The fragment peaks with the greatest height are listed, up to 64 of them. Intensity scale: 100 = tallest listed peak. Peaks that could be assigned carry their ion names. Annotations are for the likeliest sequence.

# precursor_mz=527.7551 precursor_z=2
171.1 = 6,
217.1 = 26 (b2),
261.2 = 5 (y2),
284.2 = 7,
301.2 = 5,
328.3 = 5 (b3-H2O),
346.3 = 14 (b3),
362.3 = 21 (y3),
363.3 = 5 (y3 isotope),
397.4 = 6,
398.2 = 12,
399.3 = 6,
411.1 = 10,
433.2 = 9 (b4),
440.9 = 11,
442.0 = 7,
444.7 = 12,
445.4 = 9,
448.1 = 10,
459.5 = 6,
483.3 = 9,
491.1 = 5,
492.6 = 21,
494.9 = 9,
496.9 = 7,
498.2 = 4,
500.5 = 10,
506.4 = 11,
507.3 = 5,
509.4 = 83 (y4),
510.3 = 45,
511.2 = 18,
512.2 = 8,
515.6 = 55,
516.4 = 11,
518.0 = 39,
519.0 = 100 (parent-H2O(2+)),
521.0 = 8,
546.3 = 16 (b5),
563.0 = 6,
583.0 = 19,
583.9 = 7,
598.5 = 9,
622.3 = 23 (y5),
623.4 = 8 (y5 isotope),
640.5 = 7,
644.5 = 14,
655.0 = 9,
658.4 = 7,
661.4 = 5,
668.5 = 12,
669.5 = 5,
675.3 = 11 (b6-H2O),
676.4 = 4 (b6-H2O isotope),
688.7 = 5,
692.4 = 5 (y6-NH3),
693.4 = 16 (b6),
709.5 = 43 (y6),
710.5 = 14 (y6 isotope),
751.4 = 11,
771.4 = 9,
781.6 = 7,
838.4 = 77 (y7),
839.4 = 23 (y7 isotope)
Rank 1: TDESLFTNK
Estimated confidence: 0.99
Other candidates: -
Calculated mass: 1053.4979 Da
Source protein: MACPF domain-containing protein (CGI_10008794, K1RGB4)
Position in protein: 812-820
Precursor neutral mass: 1053.496 Da

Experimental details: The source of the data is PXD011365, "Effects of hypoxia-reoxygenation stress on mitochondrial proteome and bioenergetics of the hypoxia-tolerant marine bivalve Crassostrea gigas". The origin of the sample is Magallana gigas. Proteins were proteolysed with trypsin. The fragment scans are low resolution (about ±0.5 m/z).